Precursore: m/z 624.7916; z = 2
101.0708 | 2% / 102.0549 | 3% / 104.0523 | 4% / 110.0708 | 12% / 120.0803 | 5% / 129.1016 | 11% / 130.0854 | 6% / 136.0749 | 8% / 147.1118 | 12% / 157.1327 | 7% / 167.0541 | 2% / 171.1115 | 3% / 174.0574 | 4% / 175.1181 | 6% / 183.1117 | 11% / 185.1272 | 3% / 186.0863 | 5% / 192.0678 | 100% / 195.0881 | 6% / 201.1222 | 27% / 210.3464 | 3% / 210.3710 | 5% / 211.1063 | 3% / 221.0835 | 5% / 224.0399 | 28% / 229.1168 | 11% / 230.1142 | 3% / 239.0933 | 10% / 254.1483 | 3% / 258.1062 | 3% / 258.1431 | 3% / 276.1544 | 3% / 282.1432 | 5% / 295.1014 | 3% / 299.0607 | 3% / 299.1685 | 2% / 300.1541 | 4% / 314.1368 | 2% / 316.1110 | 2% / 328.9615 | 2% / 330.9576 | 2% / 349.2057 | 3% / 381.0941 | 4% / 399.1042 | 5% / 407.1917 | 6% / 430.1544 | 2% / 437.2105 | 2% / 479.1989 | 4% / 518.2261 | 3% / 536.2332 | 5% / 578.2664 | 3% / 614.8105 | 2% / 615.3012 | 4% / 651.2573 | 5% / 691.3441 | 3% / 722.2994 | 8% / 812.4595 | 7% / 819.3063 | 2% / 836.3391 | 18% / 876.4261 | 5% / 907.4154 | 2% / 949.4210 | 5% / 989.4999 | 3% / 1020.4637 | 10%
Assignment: EVALNADEMEK (confidence 0.99)
Mods: none
Chemical formula: C51H85N13O21S
Monoisotopic mass: 1247.5704 Da
Precursor error: -1.4 ppm
Bonds covered: 9 of 10
Neutral mass: 1247.569 Da
Order not fixed by the main ion series: E1-V2
Identified fragments: {"201.1222": "a2", "836.3391": "y7", "147.1118": "y1", "129.1016": "y1-H2O", "229.1168": "b2", "1020.4637": "y9", "722.2994": "y6", "407.1917": "y3", "130.0854": "y1-NH3", "282.1432": "b3-H2O", "651.2573": "y5", "949.4210": "y8", "536.2332": "y4", "104.0523": "immonium M", "300.1541": "b3", "211.1063": "b2-H2O", "276.1544": "y2", "518.2261": "y4-H2O", "102.0549": "a1", "258.1431": "y2-H2O", "430.1544": "internal-NADE", "299.1685": "internal-ALN", "819.3063": "y7-NH3", "316.1110": "internal-ADE"}

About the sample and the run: For digestion, trypsin was used. Acquisition instrument: Q Exactive HF.